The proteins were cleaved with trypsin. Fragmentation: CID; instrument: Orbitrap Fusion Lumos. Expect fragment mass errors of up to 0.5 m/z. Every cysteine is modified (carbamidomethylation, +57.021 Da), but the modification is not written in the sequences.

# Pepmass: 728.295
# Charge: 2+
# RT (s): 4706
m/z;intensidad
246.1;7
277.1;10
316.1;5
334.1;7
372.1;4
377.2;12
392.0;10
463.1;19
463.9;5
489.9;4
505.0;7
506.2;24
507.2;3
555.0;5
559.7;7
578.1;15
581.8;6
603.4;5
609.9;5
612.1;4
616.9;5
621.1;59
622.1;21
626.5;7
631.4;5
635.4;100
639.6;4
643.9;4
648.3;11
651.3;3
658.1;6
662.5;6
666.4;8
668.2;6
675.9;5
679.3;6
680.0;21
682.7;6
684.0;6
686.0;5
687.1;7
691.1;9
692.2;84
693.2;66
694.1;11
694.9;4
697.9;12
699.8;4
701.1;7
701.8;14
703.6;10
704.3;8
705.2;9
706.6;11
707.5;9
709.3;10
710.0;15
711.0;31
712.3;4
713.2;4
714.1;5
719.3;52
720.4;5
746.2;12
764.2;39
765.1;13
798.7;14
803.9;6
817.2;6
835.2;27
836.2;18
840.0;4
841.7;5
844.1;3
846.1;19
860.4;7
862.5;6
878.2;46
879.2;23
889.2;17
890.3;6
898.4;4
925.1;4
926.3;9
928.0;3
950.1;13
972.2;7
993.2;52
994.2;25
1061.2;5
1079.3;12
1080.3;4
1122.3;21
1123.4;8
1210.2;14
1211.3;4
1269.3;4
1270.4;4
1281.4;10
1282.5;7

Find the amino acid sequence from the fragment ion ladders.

The uncharged mass of the precursor at m/z 728.295 (2+) is 1454.575 Da.

Reading from the C-terminal end, the y series starts at water plus a proton (19.018):
y2 246.1: +227.1 = perhaps A + R, or K/Q + V, or L/I + N (order unknown)
y3 377.2: +131.1 = M
y4 506.2: +129.0 = E
y5 621.1: +114.9 = D
y6 692.2: +71.1 = A
y7 878.2: +186.0 = W
y8 993.2: +115.0 = D
y9 1122.3: +129.1 = E
Final y -> MH+: 333.3 = perhaps F + W, or M(+15.99) + W (order unknown)

Start at 1.007 (a proton) and follow the b series from the N-terminus:
b? 334.1: +333.1 = perhaps F + W, or M(+15.99) + W (order unknown)
b? 463.1: +129.0 = E
b? 578.1: +115.0 = D
b? 764.2: +186.1 = W
b? 835.2: +71.0 = A
b? 950.1: +114.9 = D
b? 1079.3: +129.2 = E
b? 1210.2: +130.9 = M
b? 1281.4: +71.2 = A
MH+ less water exceeds the last b ion by 156.2, corresponding to R

Result: {333.1}EDWADEMAR, incomplete where a mass is shown.

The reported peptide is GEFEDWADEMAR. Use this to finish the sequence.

333.1: GEF, 333.132 by calculation
Its calculated mass is 1454.577 Da, and the precursor gives 1454.575.

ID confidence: secure, 99%
Labelled peaks: y2 at 246.1, b3-H2O at 316.1, b3 at 334.1, y3 at 377.2, b4 at 463.1, b4 isotope at 463.9, y4 at 506.2, y4 isotope at 507.2, b5 at 578.1, y5 at 621.1, y5 isotope at 622.1, y10(2+) at 635.4, y6 at 692.2, y11(2+) at 699.8, parent-H2O(2+) at 719.3, b6-H2O at 746.2, b6 at 764.2, b6 isotope at 765.1, b7-H2O at 817.2, b7 at 835.2, b7 isotope at 836.2, y7 at 878.2, y7 isotope at 879.2, b8 at 950.1, y8 at 993.2, y8 isotope at 994.2, b9-H2O at 1061.2, b9 at 1079.3, b9 isotope at 1080.3, y9 at 1122.3, y9 isotope at 1123.4, b10 at 1210.2, b10 isotope at 1211.3, b11 at 1281.4, b11 isotope at 1282.5